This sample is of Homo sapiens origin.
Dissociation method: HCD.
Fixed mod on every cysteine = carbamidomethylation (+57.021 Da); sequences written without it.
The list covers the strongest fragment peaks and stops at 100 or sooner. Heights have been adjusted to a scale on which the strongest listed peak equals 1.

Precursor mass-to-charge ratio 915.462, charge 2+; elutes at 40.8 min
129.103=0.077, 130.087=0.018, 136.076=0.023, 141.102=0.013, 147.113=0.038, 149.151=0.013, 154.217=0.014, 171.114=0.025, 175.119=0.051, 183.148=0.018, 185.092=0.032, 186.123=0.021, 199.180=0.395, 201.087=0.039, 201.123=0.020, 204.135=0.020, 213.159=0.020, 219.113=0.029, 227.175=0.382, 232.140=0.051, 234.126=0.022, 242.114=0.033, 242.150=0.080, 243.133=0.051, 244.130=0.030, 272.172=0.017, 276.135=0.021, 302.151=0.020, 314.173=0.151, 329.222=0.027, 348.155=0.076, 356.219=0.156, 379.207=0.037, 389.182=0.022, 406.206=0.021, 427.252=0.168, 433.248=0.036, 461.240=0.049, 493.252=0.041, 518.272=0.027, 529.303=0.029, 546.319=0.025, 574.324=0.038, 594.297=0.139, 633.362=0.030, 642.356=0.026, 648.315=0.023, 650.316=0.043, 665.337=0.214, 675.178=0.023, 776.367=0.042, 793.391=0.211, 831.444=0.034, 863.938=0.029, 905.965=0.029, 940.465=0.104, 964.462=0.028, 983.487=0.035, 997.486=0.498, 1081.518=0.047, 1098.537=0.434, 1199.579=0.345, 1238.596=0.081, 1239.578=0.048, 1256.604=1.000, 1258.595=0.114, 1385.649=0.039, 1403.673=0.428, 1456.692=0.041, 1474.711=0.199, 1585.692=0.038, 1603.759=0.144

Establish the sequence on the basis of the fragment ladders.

The neutral mass calculated from the precursor m/z 915.462 and charge 2+ is 1828.909 Da.

y series (read from the C-terminus; start 19.018, water plus a proton):
y1 175.119: +156.101 = R
y2 232.140: +57.021 = G
y3 379.207: +147.067 = F
y4 493.252: +114.045 = N
y5 594.297: +101.045 = T
y6 665.337: +71.040 = A
y7 793.391: +128.054 = Q
y8 940.465: +147.074 = F
y9 997.486: +57.021 = G
y10 1098.537: +101.051 = T
y11 1199.579: +101.042 = T
y12 1256.604: +57.025 = G
y13 1403.673: +147.069 = F
y14 1474.711: +71.038 = A
y15 1603.759: +129.048 = E
MH+ exceeds the last y ion by 226.16, corresponding to maybe L/I + L/I

b-ion ladder, read starting at the N-terminus, from a single proton (1.007):
b2 227.175: +226.168 = maybe L/I + L/I
b3 356.219: +129.044 = E
b4 427.252: +71.033 = A
b5 574.324: +147.072 = F

Result: <226.168>EAFGTTGFQATNFGR, incomplete where a mass is shown.

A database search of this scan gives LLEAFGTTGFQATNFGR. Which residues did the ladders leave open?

226.168: LL, 226.168 by calculation
Its calculated mass is 1828.911 Da, and the precursor gives 1828.909.

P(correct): 0.99
Labelled peaks: y1 at 175.119; a2 at 199.180; int(EA) at 201.087; int(AF) at 219.113; b2 at 227.175; y2 at 232.140; int(LE) at 243.133; int(FQ) at 276.135; int(LEA) at 314.173; int(EAF) at 348.155; b3 at 356.219; y3 at 379.207; b4 at 427.252; int(LEAF) at 461.240; y4 at 493.252; b5 at 574.324; y5 at 594.297; y6-NH3 at 648.315; y6 at 665.337; y7-NH3 at 776.367; y7 at 793.391; y8 at 940.465; y9 at 997.486; y10-NH3 at 1081.518; y10 at 1098.537; y11 at 1199.579; y12-H2O at 1238.596; y12-NH3 at 1239.578; y12 at 1256.604; y13-H2O at 1385.649; y13 at 1403.673; y14-H2O at 1456.692; y14 at 1474.711; y15 at 1603.759